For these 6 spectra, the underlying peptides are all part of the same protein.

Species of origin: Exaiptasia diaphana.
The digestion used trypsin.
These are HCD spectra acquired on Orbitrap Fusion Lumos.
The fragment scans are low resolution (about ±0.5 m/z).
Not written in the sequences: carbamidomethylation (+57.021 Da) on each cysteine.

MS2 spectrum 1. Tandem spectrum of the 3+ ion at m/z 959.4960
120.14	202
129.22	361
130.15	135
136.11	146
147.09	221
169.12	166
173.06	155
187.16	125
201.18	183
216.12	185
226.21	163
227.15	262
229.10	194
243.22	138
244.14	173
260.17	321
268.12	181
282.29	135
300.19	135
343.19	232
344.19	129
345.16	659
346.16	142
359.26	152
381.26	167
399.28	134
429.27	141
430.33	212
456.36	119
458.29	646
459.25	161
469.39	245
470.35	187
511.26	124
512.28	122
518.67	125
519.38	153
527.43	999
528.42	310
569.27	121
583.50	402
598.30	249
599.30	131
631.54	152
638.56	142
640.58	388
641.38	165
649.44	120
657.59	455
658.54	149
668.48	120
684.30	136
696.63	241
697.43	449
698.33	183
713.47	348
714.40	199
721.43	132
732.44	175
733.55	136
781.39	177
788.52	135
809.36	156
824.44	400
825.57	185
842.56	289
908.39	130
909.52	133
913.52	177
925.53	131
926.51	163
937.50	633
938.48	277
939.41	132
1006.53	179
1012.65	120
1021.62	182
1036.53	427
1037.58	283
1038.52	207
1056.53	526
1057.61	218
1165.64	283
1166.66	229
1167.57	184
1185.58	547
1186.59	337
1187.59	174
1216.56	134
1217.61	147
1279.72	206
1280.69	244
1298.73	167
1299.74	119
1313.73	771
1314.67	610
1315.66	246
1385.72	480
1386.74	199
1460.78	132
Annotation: {"y1 +K": 147.09, "y2 +L": 260.17, "y3 +V": 359.26, "y4 +A": 430.33, "y5 +P": 527.43, "y7 +GE": 713.47, "y8 +E": 842.56, "y10 +VD": 1056.53, "y11 +E": 1185.58, "y12 +I": 1298.73, "y13 +S": 1385.72, "b2 +KP": 226.21, "b6": 598.30, "b8 +PE": 824.44, "b9 +I": 937.50, "b9^2": 469.39, "b10 +V": 1036.53, "b11 +E": 1165.64, "b11^2": 583.50, "b12 +N": 1279.72, "b12^2": 640.58, "y1-H2O": 129.22, "y2-NH3": 243.22, "y12-H2O": 1280.69, "a9": 909.52, "y5 13C": 528.42, "b6 13C": 599.30, "y7 13C": 714.40, "b8 13C": 825.57, "b9 13C": 938.48, "b10 13C": 1037.58, "y10 13C": 1057.61, "b11 13C": 1166.66, "y11 13C": 1186.59, "y12 13C": 1299.74, "y13 13C": 1386.74}
First choice: KPEGDAPEIVENLVSIEVDEGEPAVLK (99%)

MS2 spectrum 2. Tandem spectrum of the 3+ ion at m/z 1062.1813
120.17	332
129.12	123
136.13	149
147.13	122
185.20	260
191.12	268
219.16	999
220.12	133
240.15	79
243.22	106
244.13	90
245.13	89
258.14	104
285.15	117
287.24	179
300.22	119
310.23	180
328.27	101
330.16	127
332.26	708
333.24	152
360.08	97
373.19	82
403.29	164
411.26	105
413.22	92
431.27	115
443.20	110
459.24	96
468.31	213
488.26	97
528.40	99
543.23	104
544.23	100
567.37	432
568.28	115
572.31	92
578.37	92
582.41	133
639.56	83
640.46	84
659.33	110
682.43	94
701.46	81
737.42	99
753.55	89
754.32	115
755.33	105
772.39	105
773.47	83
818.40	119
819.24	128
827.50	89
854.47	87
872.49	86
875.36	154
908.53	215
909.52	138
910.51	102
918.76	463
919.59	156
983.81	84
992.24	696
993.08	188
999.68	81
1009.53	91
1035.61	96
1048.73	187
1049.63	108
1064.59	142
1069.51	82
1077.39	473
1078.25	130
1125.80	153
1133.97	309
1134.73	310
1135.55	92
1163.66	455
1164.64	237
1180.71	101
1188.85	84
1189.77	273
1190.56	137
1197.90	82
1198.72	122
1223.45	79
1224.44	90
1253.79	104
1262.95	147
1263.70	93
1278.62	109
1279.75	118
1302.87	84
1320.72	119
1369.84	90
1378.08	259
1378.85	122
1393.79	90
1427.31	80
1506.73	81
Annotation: {"y1 +K": 147.13, "y2 +Y": 310.23, "y3 +T": 411.26, "y4 +G": 468.31, "y5 +V": 567.37, "y6 +D": 682.43, "y8 +PE": 908.53, "y9 +R": 1064.59, "y10 +V": 1163.66, "y10^2": 582.41, "y11 +D": 1278.62, "y12 +D": 1393.79, "y13 +I": 1506.73, "y14^2 +E": 818.40, "y16^2 +SL": 918.76, "y17^2 +F": 992.24, "y18^2 +L": 1048.73, "y19^2 +G": 1077.39, "y20^2 +N": 1133.97, "y22^2 +EQ": 1262.95, "y25^2 +VDD": 1427.31, "b2 +FA": 219.16, "b3 +L": 332.26, "b4 +V": 431.27, "y1-H2O": 129.12, "b7-H2O": 772.39, "a2": 191.12, "a4": 403.29, "imm. F": 120.17, "imm. Y": 136.13, "y5 13C": 568.28, "y8 13C": 909.52, "y10 13C": 1164.64}
First choice: FALVDDEQNGLFSLEIDDVRPEDVGTYK (99%)

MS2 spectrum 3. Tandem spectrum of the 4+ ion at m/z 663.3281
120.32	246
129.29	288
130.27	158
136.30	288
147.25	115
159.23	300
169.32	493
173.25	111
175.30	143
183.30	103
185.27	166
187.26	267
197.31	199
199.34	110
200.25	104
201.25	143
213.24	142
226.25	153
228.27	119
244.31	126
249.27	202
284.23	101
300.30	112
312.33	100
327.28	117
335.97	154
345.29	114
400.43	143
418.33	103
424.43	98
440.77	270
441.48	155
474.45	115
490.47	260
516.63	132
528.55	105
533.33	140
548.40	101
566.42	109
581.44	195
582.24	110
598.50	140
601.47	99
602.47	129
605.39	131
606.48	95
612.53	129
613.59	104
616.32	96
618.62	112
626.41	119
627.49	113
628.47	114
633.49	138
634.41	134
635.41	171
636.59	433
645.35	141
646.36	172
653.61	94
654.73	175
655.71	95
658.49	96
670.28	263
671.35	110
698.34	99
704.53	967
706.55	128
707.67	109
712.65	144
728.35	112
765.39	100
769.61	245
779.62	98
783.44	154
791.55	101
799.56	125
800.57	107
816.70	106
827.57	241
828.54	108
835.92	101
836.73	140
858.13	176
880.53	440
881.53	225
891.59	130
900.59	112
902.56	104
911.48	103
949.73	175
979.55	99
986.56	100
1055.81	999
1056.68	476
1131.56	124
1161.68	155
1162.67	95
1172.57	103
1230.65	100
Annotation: {"y1 +R": 175.30, "y3 +NE": 418.33, "y4 +D": 533.33, "y5 +H": 670.28, "y6 +I": 783.44, "y7 +P": 880.53, "y8 +V": 979.55, "y15^2": 949.73, "y17^2 +PD": 1055.81, "b2 +VS": 187.26, "b3 +G": 244.31, "b4 +T": 345.29, "b15^2": 836.73, "b2-H2O": 169.32, "b4-H2O": 327.28, "imm. F": 120.32, "imm. W": 159.23, "y5 13C": 671.35, "y7 13C": 881.53}
First choice: VSGTPVPDVQWFKDDVPIHDNER (99%)

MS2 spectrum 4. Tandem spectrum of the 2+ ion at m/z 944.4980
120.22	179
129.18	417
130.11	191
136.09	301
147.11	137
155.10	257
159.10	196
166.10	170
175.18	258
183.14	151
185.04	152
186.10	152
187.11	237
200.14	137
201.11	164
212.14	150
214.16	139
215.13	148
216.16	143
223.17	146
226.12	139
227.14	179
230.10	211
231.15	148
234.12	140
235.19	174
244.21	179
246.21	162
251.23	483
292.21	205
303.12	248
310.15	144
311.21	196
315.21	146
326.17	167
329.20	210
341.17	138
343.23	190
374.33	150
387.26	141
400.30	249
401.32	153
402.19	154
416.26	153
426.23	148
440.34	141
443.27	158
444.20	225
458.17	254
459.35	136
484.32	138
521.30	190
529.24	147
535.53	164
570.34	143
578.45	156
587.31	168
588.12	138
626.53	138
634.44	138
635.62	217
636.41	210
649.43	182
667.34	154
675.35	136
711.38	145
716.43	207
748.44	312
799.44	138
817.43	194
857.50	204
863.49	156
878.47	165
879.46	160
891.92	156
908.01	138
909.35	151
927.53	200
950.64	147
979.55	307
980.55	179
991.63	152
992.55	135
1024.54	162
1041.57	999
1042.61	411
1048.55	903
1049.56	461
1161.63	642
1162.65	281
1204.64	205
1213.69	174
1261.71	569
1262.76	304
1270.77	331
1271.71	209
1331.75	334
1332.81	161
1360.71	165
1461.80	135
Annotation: {"y1 +R": 175.18, "y2 +A": 246.21, "y3 +Q": 374.33, "y4 +F": 521.30, "y5 +Q": 649.43, "y6 +V": 748.44, "y7 +D": 863.49, "y8 +Q": 991.63, "y9 +G": 1048.55, "y10 +I": 1161.63, "y12 +GL": 1331.75, "b2 +LT": 215.13, "b3 +N": 329.20, "b3-H2O": 311.21, "a2": 187.11, "a4": 400.30, "a5": 529.24, "imm. F": 120.22, "y9 13C": 1049.56, "y10 13C": 1162.65, "y12 13C": 1332.81}
First choice: LTNVEGLIGQDVQFQAR (98%)

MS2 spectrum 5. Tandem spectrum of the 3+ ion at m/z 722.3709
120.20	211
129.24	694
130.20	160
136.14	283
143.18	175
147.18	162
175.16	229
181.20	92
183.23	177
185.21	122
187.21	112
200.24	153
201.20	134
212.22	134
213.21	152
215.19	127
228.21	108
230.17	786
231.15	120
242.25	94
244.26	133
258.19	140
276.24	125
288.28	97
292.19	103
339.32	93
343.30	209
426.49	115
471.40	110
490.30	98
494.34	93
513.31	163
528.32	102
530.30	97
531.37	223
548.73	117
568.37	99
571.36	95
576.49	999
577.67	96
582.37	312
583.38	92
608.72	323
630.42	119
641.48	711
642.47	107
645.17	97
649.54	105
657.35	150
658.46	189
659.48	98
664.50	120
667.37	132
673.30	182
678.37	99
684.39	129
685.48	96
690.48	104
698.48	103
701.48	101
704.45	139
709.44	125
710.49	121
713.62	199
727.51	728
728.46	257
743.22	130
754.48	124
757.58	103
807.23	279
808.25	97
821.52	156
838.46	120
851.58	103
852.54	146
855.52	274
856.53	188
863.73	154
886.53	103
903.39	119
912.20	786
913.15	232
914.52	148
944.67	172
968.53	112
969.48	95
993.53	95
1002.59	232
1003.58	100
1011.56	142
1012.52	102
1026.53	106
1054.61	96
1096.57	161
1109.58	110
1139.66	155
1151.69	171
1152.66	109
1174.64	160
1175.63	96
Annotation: {"y1 +R": 175.16, "y5": 531.37, "y6 +V": 630.42, "y7 +P": 727.51, "y8 +Q": 855.52, "y9 +F": 1002.59, "y10 +H": 1139.66, "y12^2 +SE": 678.37, "y13^2 +E": 743.22, "y14^2 +K": 807.23, "y15^2 +I": 863.73, "y16^2 +P": 912.20, "y16^3": 608.72, "y17^2 +I": 968.53, "b2 +DN": 230.17, "b9": 1026.53, "b10^2 +H": 582.37, "y7-H2O": 709.44, "b3 or y3-H2O": 343.30, "imm. F": 120.20, "y7 13C": 728.46, "y8 13C": 856.53, "y9 13C": 1003.58}
First choice: DNIPIKESEHFQPVGIGER (99%)

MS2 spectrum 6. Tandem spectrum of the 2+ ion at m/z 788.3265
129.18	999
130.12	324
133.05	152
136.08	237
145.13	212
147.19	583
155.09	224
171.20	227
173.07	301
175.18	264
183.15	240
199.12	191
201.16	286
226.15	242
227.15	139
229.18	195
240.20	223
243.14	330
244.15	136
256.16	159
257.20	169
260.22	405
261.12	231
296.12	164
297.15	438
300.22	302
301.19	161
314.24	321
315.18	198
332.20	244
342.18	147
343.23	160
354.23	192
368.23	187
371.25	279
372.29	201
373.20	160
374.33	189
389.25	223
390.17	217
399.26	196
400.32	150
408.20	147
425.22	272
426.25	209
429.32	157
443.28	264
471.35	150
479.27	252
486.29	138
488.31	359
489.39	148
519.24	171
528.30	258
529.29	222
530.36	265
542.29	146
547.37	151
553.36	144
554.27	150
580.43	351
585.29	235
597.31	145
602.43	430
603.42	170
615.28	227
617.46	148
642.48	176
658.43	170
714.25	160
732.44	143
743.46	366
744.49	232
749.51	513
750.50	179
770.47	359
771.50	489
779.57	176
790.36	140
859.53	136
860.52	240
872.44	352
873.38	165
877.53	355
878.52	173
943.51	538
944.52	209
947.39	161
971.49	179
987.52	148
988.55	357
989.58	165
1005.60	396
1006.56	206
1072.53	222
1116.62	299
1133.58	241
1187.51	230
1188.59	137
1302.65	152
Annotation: {"y1 +K": 147.19, "y4 +CTA": 479.27, "y5 +T": 580.43, "y6 +Y": 743.46, "y7 +E": 872.44, "y8 +A": 943.51, "y9 +E": 1072.53, "y10 +D": 1187.51, "y11 +D": 1302.65, "b2 +AT": 173.07, "b4 +TD": 389.25, "y1-H2O": 129.18, "y2-NH3": 201.16, "b2-H2O": 155.09, "b3-H2O": 256.16, "b4-H2O": 371.25, "b5-H2O": 486.29, "b6-H2O": 615.28, "a2": 145.13, "precursor-H2O^2": 779.57, "imm. Y": 136.08, "y7 13C": 873.38, "y8 13C": 944.52, "y10 13C": 1188.59}
First choice: ATTDDEAEYTCTAK (99%)

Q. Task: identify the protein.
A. non-specific serine/threonine protein kinase (A0A913YCT5).